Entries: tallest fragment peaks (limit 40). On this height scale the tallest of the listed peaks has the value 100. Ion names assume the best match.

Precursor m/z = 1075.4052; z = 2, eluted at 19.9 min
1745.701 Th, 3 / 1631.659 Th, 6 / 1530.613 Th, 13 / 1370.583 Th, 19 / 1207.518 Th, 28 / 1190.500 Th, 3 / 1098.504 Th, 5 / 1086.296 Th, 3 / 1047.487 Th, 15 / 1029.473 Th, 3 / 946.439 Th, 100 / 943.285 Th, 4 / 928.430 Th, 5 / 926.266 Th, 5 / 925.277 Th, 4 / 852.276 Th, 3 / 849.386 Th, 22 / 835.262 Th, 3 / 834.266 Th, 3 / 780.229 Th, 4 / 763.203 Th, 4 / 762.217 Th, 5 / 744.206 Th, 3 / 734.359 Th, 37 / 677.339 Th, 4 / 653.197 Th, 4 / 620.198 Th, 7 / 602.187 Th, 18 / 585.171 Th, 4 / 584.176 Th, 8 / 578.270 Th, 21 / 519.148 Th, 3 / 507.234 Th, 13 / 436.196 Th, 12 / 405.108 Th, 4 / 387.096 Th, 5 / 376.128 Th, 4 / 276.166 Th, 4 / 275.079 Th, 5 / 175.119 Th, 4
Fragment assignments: 175.119 = y1, 275.079 = int(C[Carbamidomethyl]N), 276.166 = y2, 376.128 = int(C[Carbamidomethyl]NT), 387.096 = b3-18, 405.108 = b3, 436.196 = y3, 507.234 = y4, 519.148 = b4, 578.270 = y5, 602.187 = b5-18, 620.198 = b5, 677.339 = y6, 734.359 = y7, 762.217 = b6-18, 763.203 = b6-17, 780.229 = b6, 849.386 = y8, 925.277 = b7-18, 926.266 = b7-17, 928.430 = y9-18, 943.285 = b7, 946.439 = y9, 1029.473 = y10-18, 1047.487 = y10, 1086.296 = b8-17, 1190.500 = y11-17, 1207.518 = y11, 1370.583 = y12, 1530.613 = y13, 1631.659 = y14, 1745.701 = y15
ID: EDC[Carbamidomethyl]NTC[Carbamidomethyl]YC[Carbamidomethyl]TPN[Deamidated]GVAAC[Carbamidomethyl]TR, confident
Modified residues: carbamidomethylation on C3, carbamidomethylation on C6, carbamidomethylation on C8, deamidation on N11 and carbamidomethylation on C16
Formula: C82H128N26O34S4
Calculated mass: 2148.7969 Da
Error: -0.5 ppm
Bond coverage: 15 of 17
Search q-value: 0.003
From protein: Pacifastin domain-containing protein (NEZAVI_LOCUS463, A0A9P0E112)
Organism: Nezara viridula
Measured neutral mass: 2148.796 Da

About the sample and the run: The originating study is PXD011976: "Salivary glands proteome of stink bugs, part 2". The sample was sourced from Nezara viridula. The proteins had been digested by trypsin. The mass spectrometer used for acquisition was Q Exactive Plus.